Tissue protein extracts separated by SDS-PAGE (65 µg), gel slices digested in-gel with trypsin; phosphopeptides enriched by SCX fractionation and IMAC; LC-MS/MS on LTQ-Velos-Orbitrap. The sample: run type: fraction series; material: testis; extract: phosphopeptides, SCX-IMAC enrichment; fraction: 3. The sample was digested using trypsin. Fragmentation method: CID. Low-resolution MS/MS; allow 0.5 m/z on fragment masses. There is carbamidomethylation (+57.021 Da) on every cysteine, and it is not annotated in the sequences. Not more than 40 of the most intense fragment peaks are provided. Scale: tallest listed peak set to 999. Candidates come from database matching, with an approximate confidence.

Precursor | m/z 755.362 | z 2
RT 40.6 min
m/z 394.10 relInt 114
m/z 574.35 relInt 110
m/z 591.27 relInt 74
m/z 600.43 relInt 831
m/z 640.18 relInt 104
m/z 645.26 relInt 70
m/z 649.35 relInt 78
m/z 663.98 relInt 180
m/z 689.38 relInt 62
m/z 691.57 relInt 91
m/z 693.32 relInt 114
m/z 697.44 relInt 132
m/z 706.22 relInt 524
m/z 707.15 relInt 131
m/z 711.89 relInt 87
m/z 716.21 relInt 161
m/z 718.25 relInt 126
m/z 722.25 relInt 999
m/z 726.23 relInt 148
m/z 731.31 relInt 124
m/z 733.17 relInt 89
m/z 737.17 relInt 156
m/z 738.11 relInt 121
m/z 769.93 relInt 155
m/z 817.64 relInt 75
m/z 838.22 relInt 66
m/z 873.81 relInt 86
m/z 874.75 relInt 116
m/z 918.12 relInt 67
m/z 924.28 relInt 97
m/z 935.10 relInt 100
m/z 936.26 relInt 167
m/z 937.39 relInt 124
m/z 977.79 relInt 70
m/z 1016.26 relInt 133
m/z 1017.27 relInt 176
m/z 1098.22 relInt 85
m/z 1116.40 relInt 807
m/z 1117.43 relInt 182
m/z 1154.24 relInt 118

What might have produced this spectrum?
#1 VLT(ph)PSDTAAELGQK 98%

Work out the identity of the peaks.
y5 = 574.35, y6 = 645.26, y7 = 716.21, y11 = 1116.40, y12++ = 649.35, b3 = 394.10, b6 = 693.32, b9 = 936.26, y12-H3PO4++ = 600.43, b9-H3PO4 = 838.22, b9-H2O = 918.12, precursor-H3PO4++ = 706.22, b9 M+1 = 937.39, y11 M+1 = 1117.43

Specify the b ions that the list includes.
b3, b6 and b9.

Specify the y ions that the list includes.
y5, y6, y7, y11 and y12.

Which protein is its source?
Spermatogenesis-associated serine-rich protein 1 (Spats1, A2RRY8), residues 52 to 65.

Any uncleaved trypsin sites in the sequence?
No site was missed.